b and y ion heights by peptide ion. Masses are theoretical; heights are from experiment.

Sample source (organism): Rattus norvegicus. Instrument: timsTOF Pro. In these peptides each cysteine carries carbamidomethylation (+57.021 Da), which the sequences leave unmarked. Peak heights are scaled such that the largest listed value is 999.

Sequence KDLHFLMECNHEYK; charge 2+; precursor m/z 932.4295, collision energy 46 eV
> 310.18 941 [y2]
> 494.27 826 [b4]
> 576.28 634 [y4]
> 641.34 999 [b5]
> 754.42 999 [b6]
> 885.47 384 [b7]
> 979.39 864 [y7]
> 1223.52 596 [y9]
> 1370.59 192 [y10]

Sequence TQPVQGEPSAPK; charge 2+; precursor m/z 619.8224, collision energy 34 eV
> 230.11 416 [b2]
> 315.20 363 [y3]
> 426.23 333 [b4]
> 499.29 232 [y5]
> 685.35 268 [y7]
> 813.41 357 [y8]
> 912.48 285 [y9]
> 1009.53 999 [y10]

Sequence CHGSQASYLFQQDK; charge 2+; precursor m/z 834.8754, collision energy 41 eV
> 442.15 360 [b4]
> 518.26 567 [y4]
> 641.25 999 [b6]
> 728.28 873 [b7]
> 891.34 306 [b8]
> 941.47 396 [y7]
> 1004.43 189 [b9]
> 1099.54 450 [y9]
> 1151.49 504 [b10]
> 1227.60 468 [y10]
> 1371.65 99 [y12]

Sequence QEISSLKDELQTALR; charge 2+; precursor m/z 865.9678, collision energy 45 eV
> 258.11 999 [b2]
> 371.19 656 [b3]
> 458.22 718 [b4]
> 460.29 593 [y4]
> 545.26 437 [b5]
> 588.35 343 [y5]
> 701.43 562 [y6]
> 830.47 520 [y7]
> 901.46 510 [b8]
> 945.50 416 [y8]
> 1030.51 260 [b9]
> 1073.59 916 [y9]
> 1186.68 187 [y10]
> 1360.74 219 [y12]
> 1443.73 427 [b13]
> 1473.83 343 [y13]

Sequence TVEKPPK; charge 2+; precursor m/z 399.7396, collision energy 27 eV
> 341.22 999 [y3]
> 469.31 725 [y4]
> 555.31 666 [b5]
> 598.36 904 [y5]
> 652.37 963 [b6]
> 697.42 809 [y6]

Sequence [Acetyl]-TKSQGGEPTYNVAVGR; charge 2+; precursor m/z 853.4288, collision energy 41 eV
> 232.14 608 [y2]
> 272.16 706 [b2]
> 331.21 421 [y3]
> 359.19 458 [b3]
> 402.25 743 [y4]
> 487.25 285 [b4]
> 501.31 488 [y5]
> 544.27 270 [b5]
> 601.29 526 [b6]
> 615.36 623 [y6]
> 730.34 623 [b7]
> 778.42 398 [y7]
> 827.39 308 [b8]
> 879.47 83 [y8]
> 928.44 999 [b9]
> 976.52 601 [y9]
> 1105.56 346 [y10]
> 1162.59 496 [y11]
> 1219.61 300 [y12]
> 1304.61 293 [b12]
> 1347.67 376 [y13]
> 1375.65 556 [b13]
> 1434.70 654 [y14]

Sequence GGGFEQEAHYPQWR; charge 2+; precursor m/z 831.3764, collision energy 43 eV
> 361.20 679 [y2]
> 576.24 407 [b6]
> 586.31 851 [y4]
> 705.28 370 [b7]
> 776.32 321 [b8]
> 886.43 407 [y6]
> 913.38 715 [b9]
> 957.47 691 [y7]
> 1086.51 839 [y8]
> 1214.57 999 [y9]
> 1301.55 271 [b12]
> 1343.61 592 [y10]